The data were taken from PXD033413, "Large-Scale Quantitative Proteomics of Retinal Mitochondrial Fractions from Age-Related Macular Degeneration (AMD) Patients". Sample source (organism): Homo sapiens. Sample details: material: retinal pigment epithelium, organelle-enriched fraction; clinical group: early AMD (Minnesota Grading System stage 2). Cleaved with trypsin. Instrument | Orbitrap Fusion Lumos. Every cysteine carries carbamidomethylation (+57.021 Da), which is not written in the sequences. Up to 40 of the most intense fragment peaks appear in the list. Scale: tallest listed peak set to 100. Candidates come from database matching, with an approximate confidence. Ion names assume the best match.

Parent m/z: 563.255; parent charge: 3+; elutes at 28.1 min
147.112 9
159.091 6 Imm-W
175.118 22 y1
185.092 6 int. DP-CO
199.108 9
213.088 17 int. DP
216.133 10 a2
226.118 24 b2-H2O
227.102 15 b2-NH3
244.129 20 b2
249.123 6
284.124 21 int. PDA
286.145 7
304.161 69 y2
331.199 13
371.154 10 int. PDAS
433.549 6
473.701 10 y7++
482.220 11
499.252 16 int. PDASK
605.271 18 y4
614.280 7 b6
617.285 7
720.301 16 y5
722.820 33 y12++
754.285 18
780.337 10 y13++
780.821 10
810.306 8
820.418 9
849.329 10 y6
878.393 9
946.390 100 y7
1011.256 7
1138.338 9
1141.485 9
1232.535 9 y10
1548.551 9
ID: KDPDASKPEDWDER
Est. probability: 99%
Modified residues: none; Theoretical neutral mass: 1686.7485 Da; Intensity explained: 74%; Cleavages seen: 10 of 13; Species: Homo sapiens; Neutral mass: 1686.743 Da; Termini: one end was not made by the enzyme; Residues the ladder does not order: P3-D4, A5-S6, W11-D12